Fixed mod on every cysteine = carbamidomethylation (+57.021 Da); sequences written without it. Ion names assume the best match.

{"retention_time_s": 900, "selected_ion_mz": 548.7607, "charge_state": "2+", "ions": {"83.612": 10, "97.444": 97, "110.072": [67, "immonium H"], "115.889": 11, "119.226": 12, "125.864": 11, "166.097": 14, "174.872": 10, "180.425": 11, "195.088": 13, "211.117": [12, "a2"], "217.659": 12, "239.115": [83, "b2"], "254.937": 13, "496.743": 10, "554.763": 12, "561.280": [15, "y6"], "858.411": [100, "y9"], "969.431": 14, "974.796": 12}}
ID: HTPEAGGSGQR, 0.60
Precursor neutral mass: 1095.507 Da

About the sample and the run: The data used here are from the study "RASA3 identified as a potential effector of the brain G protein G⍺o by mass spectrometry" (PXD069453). Sampled organism(s): Mus musculus. Conditions of this sample: material: whole brain lysate immunoprecipitate; treatment: anti-Gαo IP, GDP; dose: 100 µM nucleotide; extract: gel plug in-gel tryptic digest. Proteins were subjected to digestion with trypsin. Instrument used: Q Exactive Plus. Fragmentation used: HCD.